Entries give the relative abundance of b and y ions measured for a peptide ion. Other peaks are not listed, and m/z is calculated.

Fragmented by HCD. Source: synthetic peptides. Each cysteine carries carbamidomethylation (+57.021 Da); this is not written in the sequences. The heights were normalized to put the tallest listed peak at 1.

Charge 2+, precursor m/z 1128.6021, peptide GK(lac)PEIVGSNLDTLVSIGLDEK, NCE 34
- 147.113 | 0.19 [y1]
- 258.145 | 0.92 [b2]
- 276.155 | 0.31 [y2]
- 355.198 | 0.10 [b3]
- 391.182 | 0.36 [y3]
- 484.240 | 0.15 [b4]
- 504.266 | 0.09 [y4]
- 561.288 | 0.84 [y5]
- 597.324 | 0.12 [b5]
- 674.372 | 0.34 [y6]
- 696.393 | 0.04 [b6]
- 761.404 | 1.00 [y7]
- 860.472 | 0.35 [y8]
- 973.556 | 0.18 [y9]
- 1074.604 | 0.25 [y10]
- 1189.631 | 0.23 [y11]
- 1302.715 | 0.13 [y12]
- 1416.758 | 0.07 [y13]
- 1503.790 | 0.07 [y14]
- 1560.812 | 0.31 [y15]
- 1659.880 | 0.14 [y16]

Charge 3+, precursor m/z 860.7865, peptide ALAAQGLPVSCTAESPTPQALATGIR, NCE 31
- 175.119 | 0.42 [y1]
- 185.128 | 0.35 [b2]
- 256.166 | 0.24 [b3]
- 288.203 | 0.13 [y2]
- 327.203 | 0.15 [b4]
- 345.224 | 0.04 [y3]
- 415.248 | 0.03 [y8^2]
- 446.272 | 0.06 [y4]
- 455.261 | 0.13 [b5]
- 463.775 | 0.39 [y9^2]
- 512.283 | 0.22 [b6]
- 514.298 | 0.20 [y10^2]
- 517.309 | 0.21 [y5]
- 562.825 | 0.09 [y11^2]
- 606.341 | 0.10 [y12^2]
- 625.367 | 0.33 [b7]
- 630.393 | 0.17 [y6]
- 701.430 | 0.28 [y7]
- 722.420 | 0.02 [b8]
- 821.488 | 0.08 [b9]
- 829.489 | 0.03 [y8]
- 880.436 | 0.03 [y17^2]
- 908.520 | 0.03 [b10]
- 926.542 | 0.67 [y9]
- 978.496 | 0.03 [y19^2]
- 1068.551 | 0.06 [b11]
- 1124.642 | 1.00 [y11]
- 1169.598 | 0.03 [b12]
- 1198.616 | 0.01 [y24^2]
- 1211.674 | 0.25 [y12]
- 1240.635 | 0.01 [b13]
- 1340.717 | 0.13 [y13]
- 1369.678 | 0.01 [b14]
- 1411.754 | 0.03 [y14]
- 1759.864 | 0.01 [y17]

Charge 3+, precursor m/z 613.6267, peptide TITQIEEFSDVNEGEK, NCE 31
- 147.113 | 0.31 [y1]
- 215.139 | 1.00 [b2]
- 276.155 | 0.02 [y2]
- 333.177 | 0.05 [y3]
- 439.199 | 0.07 [y8^2]
- 444.245 | 0.30 [b4]
- 462.219 | 0.04 [y4]
- 557.329 | 0.08 [b5]
- 576.262 | 0.21 [y5]
- 675.331 | 0.12 [y6]
- 686.372 | 0.03 [b6]
- 790.358 | 0.20 [y7]
- 812.870 | 0.02 [y14^2]
- 815.415 | 0.09 [b7]
- 877.390 | 0.29 [y8]
- 962.483 | 0.01 [b8]
- 1024.458 | 0.10 [y9]
- 1153.501 | 0.06 [y10]

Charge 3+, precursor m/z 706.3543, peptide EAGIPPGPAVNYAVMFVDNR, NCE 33
- 175.119 | 1.00 [y1]
- 201.087 | 0.65 [b2]
- 252.132 | 0.17 [y4^2]
- 258.108 | 0.38 [b3]
- 289.162 | 0.37 [y2]
- 503.257 | 0.12 [y4]
- 650.326 | 0.27 [y5]
- 781.366 | 0.44 [y6]
- 790.409 | 0.21 [b9]
- 873.935 | 0.51 [y16^2]
- 951.472 | 0.11 [y8]
- 1228.578 | 0.16 [y10]